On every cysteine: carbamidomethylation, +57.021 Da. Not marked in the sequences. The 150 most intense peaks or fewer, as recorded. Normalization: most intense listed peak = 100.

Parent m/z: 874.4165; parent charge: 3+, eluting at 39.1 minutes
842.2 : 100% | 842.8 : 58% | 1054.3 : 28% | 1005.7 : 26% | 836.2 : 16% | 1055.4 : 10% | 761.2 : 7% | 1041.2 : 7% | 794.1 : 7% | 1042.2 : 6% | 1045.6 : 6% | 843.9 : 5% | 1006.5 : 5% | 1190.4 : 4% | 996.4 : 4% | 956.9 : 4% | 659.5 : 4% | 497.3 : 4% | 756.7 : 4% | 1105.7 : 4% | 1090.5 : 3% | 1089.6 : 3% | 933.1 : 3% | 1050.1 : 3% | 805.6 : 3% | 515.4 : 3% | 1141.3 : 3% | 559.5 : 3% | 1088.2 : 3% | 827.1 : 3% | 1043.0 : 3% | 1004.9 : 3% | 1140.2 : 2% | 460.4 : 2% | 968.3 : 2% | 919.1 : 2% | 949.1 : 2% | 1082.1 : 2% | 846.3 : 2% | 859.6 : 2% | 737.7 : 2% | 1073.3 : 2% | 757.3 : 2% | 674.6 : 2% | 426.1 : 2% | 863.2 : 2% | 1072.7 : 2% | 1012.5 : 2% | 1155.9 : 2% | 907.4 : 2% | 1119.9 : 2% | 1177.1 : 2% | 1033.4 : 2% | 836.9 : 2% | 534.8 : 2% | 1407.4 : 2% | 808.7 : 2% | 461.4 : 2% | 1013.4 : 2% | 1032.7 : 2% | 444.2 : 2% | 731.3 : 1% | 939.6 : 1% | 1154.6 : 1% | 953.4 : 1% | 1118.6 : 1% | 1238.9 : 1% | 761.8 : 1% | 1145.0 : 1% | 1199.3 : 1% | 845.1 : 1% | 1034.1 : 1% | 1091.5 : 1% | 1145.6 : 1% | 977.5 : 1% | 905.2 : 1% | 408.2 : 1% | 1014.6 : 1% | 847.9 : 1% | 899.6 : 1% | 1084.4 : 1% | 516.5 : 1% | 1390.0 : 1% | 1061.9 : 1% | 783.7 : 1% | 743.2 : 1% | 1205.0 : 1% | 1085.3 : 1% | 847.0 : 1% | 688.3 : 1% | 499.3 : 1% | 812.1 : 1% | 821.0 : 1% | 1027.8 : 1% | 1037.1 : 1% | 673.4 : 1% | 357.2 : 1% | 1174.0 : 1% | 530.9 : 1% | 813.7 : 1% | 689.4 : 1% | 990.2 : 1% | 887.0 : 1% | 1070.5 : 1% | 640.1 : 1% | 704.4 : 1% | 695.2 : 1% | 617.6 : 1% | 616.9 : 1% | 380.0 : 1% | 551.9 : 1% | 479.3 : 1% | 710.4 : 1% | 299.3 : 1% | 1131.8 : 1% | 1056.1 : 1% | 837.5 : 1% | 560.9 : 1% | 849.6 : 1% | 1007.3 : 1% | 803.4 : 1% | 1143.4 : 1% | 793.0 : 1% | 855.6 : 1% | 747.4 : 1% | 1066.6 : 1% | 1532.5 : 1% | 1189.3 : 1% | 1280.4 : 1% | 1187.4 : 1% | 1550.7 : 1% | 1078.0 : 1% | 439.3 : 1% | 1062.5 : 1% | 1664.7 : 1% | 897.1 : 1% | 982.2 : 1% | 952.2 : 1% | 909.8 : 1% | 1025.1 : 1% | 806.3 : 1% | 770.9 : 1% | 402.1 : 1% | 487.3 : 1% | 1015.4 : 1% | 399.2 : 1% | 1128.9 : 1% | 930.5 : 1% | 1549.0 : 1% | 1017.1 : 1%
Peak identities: 460.4: y4, 559.5: y10^2, 805.6: y14^2, 1005.7: y19^2, 1054.3: y20^2, 515.4: b6, 1190.4: y24-H3PO4^2, 426.1: b5-H2O, 497.3: b6-H2O, 836.2: b18-H2O^2, 842.2: p-H3PO4^3, 516.5: b6+i
Top candidate: SGVAEAPGGSKAPS[Phospho]IDGKEDLDLAEK
Assignment confidence: very high, 98%
Other possibilities: none close
PTMs: phosphorylation on S14; Calculated mass: 2620.2269 Da; Error: +0.3 ppm; Explained intensity: 40%; Bond coverage: 5 of 25; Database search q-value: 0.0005; Protein: Bromodomain-containing protein 8 (Brd8, Q8R3B7); Protein's organism: Mus musculus; Stretches of unproven order: S1-A6, G8-A12, P13-D16, G17-D22, L23-K26

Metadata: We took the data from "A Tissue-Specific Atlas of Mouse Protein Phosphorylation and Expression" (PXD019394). Origin (species): Mus musculus. Part of a tissue atlas of mouse protein expression and phosphorylation across nine tissues. These runs hold brain protein expression profiled by GeLC-MS, with 12 gel slices, and testis phosphoproteome profiled by SCX fractionation and IMAC enrichment, with 12 fractions each injected twice. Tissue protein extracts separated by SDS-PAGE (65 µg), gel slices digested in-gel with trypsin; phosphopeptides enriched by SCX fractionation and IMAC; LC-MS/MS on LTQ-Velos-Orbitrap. Sample details: run type: fraction series; material: testis; extract: phosphopeptides, SCX-IMAC enrichment; fraction: 10. The peptides come from proteins digested with trypsin. Fragmentation type: CID. Fragment tolerance: 0.5 m/z.